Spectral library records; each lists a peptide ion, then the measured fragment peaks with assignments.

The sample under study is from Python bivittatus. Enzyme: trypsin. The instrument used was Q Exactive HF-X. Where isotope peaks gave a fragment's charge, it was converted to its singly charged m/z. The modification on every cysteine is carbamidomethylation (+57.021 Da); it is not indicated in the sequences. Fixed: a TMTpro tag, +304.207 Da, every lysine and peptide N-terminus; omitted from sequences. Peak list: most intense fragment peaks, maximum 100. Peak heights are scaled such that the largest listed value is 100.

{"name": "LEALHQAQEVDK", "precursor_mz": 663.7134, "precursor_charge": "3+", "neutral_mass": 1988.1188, "msms": [[110.072, 99, "Imm-H"], [155.081, 2], [155.093, 7], [172.108, 2, "int. QA-CO"], [179.169, 2], [182.092, 2], [183.076, 2], [200.103, 5, "int. QA"], [230.170, 15], [232.177, 3], [233.180, 5], [241.082, 2], [249.098, 2], [251.150, 2, "int. LH"], [258.108, 3, "int. QE"], [266.125, 13, "int. HQ"], [305.214, 15, "intact tag"], [311.135, 5, "int. AQE-H2O"], [319.151, 3], [323.225, 3], [328.161, 3, "int. QAQ"], [329.145, 2, "int. AQE"], [337.162, 2, "int. HQA"], [388.288, 8], [390.303, 6, "a(1)"], [418.298, 18, "b(1)"], [439.193, 1], [440.177, 2], [451.320, 43, "y(1)"], [465.220, 2, "int. HQAQ"], [489.788, 2, "b(6)-H2O^2+"], [519.344, 2, "a(2)"], [522.357, 6], [525.306, 2, "b(7)-H2O^2+"], [547.341, 19, "b(2)"], [562.353, 5], [566.347, 41, "y(2)"], [590.383, 4, "a(3)"], [594.263, 2], [617.372, 2], [618.378, 55, "b(3)"], [635.404, 2], [647.406, 2, "y(3)-H2O"], [651.400, 4], [665.415, 26, "y(3)"], [675.436, 2], [703.467, 11, "a(4)"], [730.459, 3], [731.462, 100, "b(4)"], [764.484, 3], [776.446, 4, "y(4)-H2O"], [794.458, 22, "y(4)"], [804.481, 4], [836.439, 2], [840.525, 15, "a(5)"], [868.520, 53, "b(5)"], [875.515, 2], [876.519, 3], [885.547, 33], [890.527, 2], [904.505, 4, "y(5)-H2O"], [905.486, 16, "y(5)-NH3"], [906.988, 2], [922.516, 13, "y(5)"], [958.515, 3], [968.583, 9, "a(6)"], [975.538, 2, "y(6)-H2O"], [993.553, 26, "y(6)"], [996.579, 63, "b(6)"], [1050.594, 2, "b(7)-NH3"], [1067.616, 30, "b(7)"], [1084.643, 8], [1103.600, 4, "y(7)-H2O"], [1104.589, 5, "y(7)-NH3"], [1121.609, 5, "y(7)"], [1147.682, 6], [1150.655, 2], [1152.697, 8], [1163.587, 2], [1165.691, 10], [1167.680, 4, "a(8)"], [1170.709, 24], [1178.650, 3, "b(8)-NH3"], [1195.675, 15, "b(8)"], [1223.634, 2], [1258.670, 7, "y(8)"], [1296.723, 3, "a(9)"], [1307.694, 3, "b(9)-NH3"], [1307.818, 8], [1324.716, 16, "b(9)"], [1326.830, 49], [1423.786, 4, "b(10)"], [1521.781, 2, "b(11)-NH3"], [1538.812, 4, "b(11)"], [1668.846, 2], [1683.916, 3], [1827.984, 7], [1832.997, 13], [1972.099, 8], [1989.115, 7, "prec"]]}
Certainty: 0.99

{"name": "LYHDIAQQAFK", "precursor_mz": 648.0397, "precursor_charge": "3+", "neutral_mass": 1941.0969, "msms": [[110.072, 17, "Imm-H"], [120.081, 3, "Imm-F"], [136.076, 1, "Imm-Y"], [200.103, 2, "int. AQ"], [201.123, 1], [230.170, 3], [233.180, 2], [240.098, 2], [253.093, 4, "int. HD"], [305.214, 4, "intact tag"], [311.135, 2], [328.162, 1, "int. AQQ"], [388.288, 2], [390.304, 2, "a(1)"], [416.157, 1, "int. YHD"], [416.726, 2], [418.299, 10, "b(1)"], [451.320, 18, "y(1)"], [522.358, 4], [553.367, 2, "a(2)"], [581.362, 21, "b(2)"], [588.405, 2], [598.389, 17, "y(2)"], [659.442, 2], [669.426, 15, "y(3)"], [690.427, 3, "a(3)"], [718.421, 16, "b(3)"], [730.479, 2], [761.463, 6], [779.473, 2, "y(4)-H2O"], [780.457, 4, "y(4)-NH3"], [797.485, 5, "y(4)"], [805.453, 1, "a(4)"], [815.438, 1, "b(4)-H2O"], [833.448, 100, "b(4)"], [845.506, 1], [890.508, 1], [900.528, 2], [907.532, 2], [908.517, 3, "y(5)-NH3"], [918.537, 12, "a(5)"], [925.544, 2, "y(5)"], [946.532, 18, "b(5)"], [961.542, 1], [996.581, 3, "y(6)"], [1017.569, 16, "b(6)"], [1034.596, 3], [1117.634, 1, "a(7)"], [1145.628, 7, "b(7)"], [1162.653, 2], [1256.662, 1, "b(8)-NH3"], [1273.687, 2, "b(8)"], [1294.853, 2]]}
Certainty: 0.99

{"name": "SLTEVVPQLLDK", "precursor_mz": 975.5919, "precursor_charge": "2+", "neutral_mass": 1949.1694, "msms": [[179.170, 1], [226.118, 5, "int. PQ"], [230.170, 11], [232.177, 2], [233.180, 4], [248.193, 1], [305.214, 8, "intact tag"], [339.202, 5, "int. PQL"], [364.251, 2, "a(1)"], [374.236, 1], [388.288, 4], [392.246, 15, "b(1)"], [450.317, 1], [451.320, 38, "y(1)"], [452.287, 2, "int. PQLL"], [477.335, 3, "a(2)"], [487.320, 2, "b(2)-H2O"], [505.330, 11, "b(2)"], [562.351, 1], [566.347, 17, "y(2)"], [567.314, 5, "int. PQLLD"], [578.382, 1, "a(3)"], [588.367, 1, "b(3)-H2O"], [606.379, 11, "b(3)"], [666.383, 1], [679.431, 14, "y(3)"], [707.425, 5, "a(4)"], [713.419, 2], [717.409, 4, "b(4)-H2O"], [734.416, 1], [735.421, 41, "b(4)"], [773.421, 1], [785.453, 2], [788.463, 3], [792.515, 11, "y(4)"], [806.494, 9, "a(5)"], [816.478, 2, "b(5)-H2O"], [833.490, 2], [834.489, 69, "b(5)"], [856.490, 2], [857.490, 6], [861.503, 3], [862.507, 7], [903.548, 2, "y(5)-NH3"], [905.562, 6, "a(6)"], [915.548, 3, "b(6)-H2O"], [920.574, 3, "y(5)"], [932.555, 1], [933.557, 78, "b(6)"], [959.570, 1], [982.588, 2], [999.613, 4, "y(6)-H2O"], [1017.626, 100, "y(6)"], [1116.695, 16, "y(7)"], [1158.668, 4, "b(8)"], [1215.765, 5, "y(8)"], [1271.752, 4, "b(9)"], [1344.812, 3, "y(9)"], [1384.836, 3, "b(10)"], [1445.855, 4, "y(10)"], [1499.864, 5, "b(11)"], [1558.938, 2, "y(11)"], [1645.967, 2], [1719.997, 2], [1771.026, 2], [1776.035, 3], [1789.040, 14], [1794.055, 27], [1932.161, 5], [1950.175, 59, "prec"]]}
Certainty: 0.99

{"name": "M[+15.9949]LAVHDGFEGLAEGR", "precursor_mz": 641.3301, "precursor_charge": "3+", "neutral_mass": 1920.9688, "msms": [[110.072, 100, "Imm-H"], [112.087, 2, "Imm-R-NH3"], [115.087, 1], [120.081, 5, "Imm-F"], [136.076, 7], [158.092, 5, "y(1)-NH3"], [166.061, 2], [167.093, 2], [172.108, 2], [175.119, 9, "y(1)"], [181.108, 3], [201.087, 2, "int. AE"], [209.139, 3, "int. VH-CO"], [215.114, 3, "y(2)-NH3"], [226.628, 2], [230.170, 3], [232.140, 23, "y(2)"], [233.180, 2], [235.082, 2], [237.134, 3, "int. VH"], [253.093, 19, "int. HD"], [283.170, 2], [292.103, 2], [305.214, 5, "intact tag"], [310.115, 4, "int. HDG"], [323.225, 8], [326.145, 2], [344.156, 1, "y(3)-NH3"], [352.161, 3, "int. VHD"], [361.183, 3, "y(3)"], [388.251, 5], [388.287, 2], [404.282, 5], [415.193, 2, "y(4)-NH3"], [429.187, 2], [432.220, 7, "y(4)"], [447.324, 2], [451.320, 7], [452.250, 15, "b(1)"], [501.335, 8, "b(2)-CH4SO"], [537.339, 5, "a(2)"], [544.378, 3], [545.303, 4, "y(5)"], [548.373, 4], [565.334, 17, "b(2)"], [571.371, 1], [572.373, 38, "b(3)-CH4SO"], [585.298, 2, "y(6)-NH3"], [586.227, 2], [602.326, 31, "y(6)"], [608.375, 3, "a(3)"], [611.351, 2], [636.371, 34, "b(3)"], [643.446, 5], [664.398, 2], [671.441, 36, "b(4)-CH4SO"], [707.444, 4, "a(4)"], [713.358, 3, "y(7)-H2O"], [731.368, 19, "y(7)"], [735.439, 25, "b(4)"], [808.499, 6, "b(5)-CH4SO"], [844.502, 3, "a(5)"], [851.541, 2], [872.498, 4, "b(5)"], [878.436, 11, "y(8)"], [895.533, 1], [917.449, 1, "y(9)-H2O"], [918.438, 1, "y(9)-NH3"], [923.526, 14, "b(6)-CH4SO"], [935.458, 73, "y(9)"], [980.547, 8, "b(7)-CH4SO"], [987.524, 6, "b(6)"], [1032.471, 5, "y(10)-H2O"], [1044.546, 7, "b(7)"], [1050.485, 64, "y(10)"], [1060.468, 1], [1099.621, 8], [1127.612, 2, "b(8)-CH4SO"], [1163.620, 3, "a(8)"], [1169.533, 7, "y(11)-H2O"], [1170.518, 2, "y(11)-NH3"], [1187.543, 48, "y(11)"], [1191.614, 1, "b(8)"], [1256.658, 3, "b(9)-CH4SO"], [1286.611, 9, "y(12)"], [1313.680, 6, "b(10)-CH4SO"], [1320.658, 3, "b(9)"], [1357.647, 6, "y(13)"], [1377.679, 5, "b(10)"], [1398.770, 1], [1470.731, 4, "y(14)"], [1497.801, 1, "b(12)-CH4SO"], [1679.825, 2], [1696.839, 6], [1700.851, 5], [1760.834, 1], [1774.890, 3], [1787.898, 3], [1839.961, 4], [1857.976, 14]]}
Certainty: 0.99

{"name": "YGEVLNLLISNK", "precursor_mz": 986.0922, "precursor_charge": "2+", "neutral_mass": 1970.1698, "msms": [[110.072, 12], [112.087, 2], [120.081, 9], [136.076, 5, "Imm-Y"], [138.055, 1], [155.082, 2], [159.076, 1], [167.081, 1], [169.097, 2], [173.150, 3], [175.119, 5], [179.170, 2], [185.092, 2], [195.076, 1], [212.160, 1], [226.119, 2], [228.134, 3, "int. LN"], [229.119, 2, "int. EV"], [230.170, 22], [232.177, 5], [233.180, 10], [239.114, 2], [242.150, 2], [248.193, 2], [305.214, 24, "intact tag"], [323.225, 10], [341.219, 2, "int. LNL"], [376.252, 2], [388.288, 11], [390.304, 2], [397.209, 1], [404.284, 1], [418.298, 7], [434.256, 1], [440.283, 7, "a(1)"], [450.318, 2], [451.320, 36, "y(1)"], [454.303, 2, "int. LNLL"], [468.278, 23, "b(1)"], [505.331, 2], [508.342, 2], [525.299, 5, "b(2)"], [533.326, 2], [542.293, 1], [550.390, 1], [555.310, 3], [562.352, 2], [564.405, 2], [565.364, 14, "y(2)"], [569.378, 2], [580.362, 11], [626.350, 5, "a(3)"], [634.380, 3, "y(3)-H2O"], [637.399, 2], [642.847, 2], [652.395, 48, "y(3)"], [654.342, 28, "b(3)"], [689.354, 2], [725.416, 4, "a(4)"], [753.410, 28, "b(4)"], [765.479, 25, "y(4)"], [780.479, 4], [838.499, 2, "a(5)"], [861.734, 1], [866.495, 23, "b(5)"], [878.564, 18, "y(5)"], [924.461, 2], [952.543, 3, "a(6)"], [969.521, 2], [980.537, 32, "b(6)"], [991.646, 9, "y(6)"], [1023.535, 3], [1065.625, 3, "a(7)"], [1088.663, 2, "y(7)-NH3"], [1093.622, 35, "b(7)"], [1105.689, 13, "y(7)"], [1178.712, 2, "a(8)"], [1189.680, 2, "b(8)-NH3"], [1206.707, 33, "b(8)"], [1218.774, 11, "y(8)"], [1317.845, 5, "y(9)"], [1319.790, 21, "b(9)"], [1406.819, 4, "b(10)"], [1496.844, 7], [1503.917, 5, "y(11)"], [1520.862, 3, "b(11)"], [1666.976, 2], [1723.973, 5], [1742.020, 2], [1753.917, 5], [1793.029, 2], [1794.011, 4], [1797.030, 6], [1810.043, 36], [1814.064, 9], [1815.067, 30], [1910.039, 5], [1925.156, 3], [1953.155, 17], [1971.178, 100, "prec"]]}
Certainty: 0.99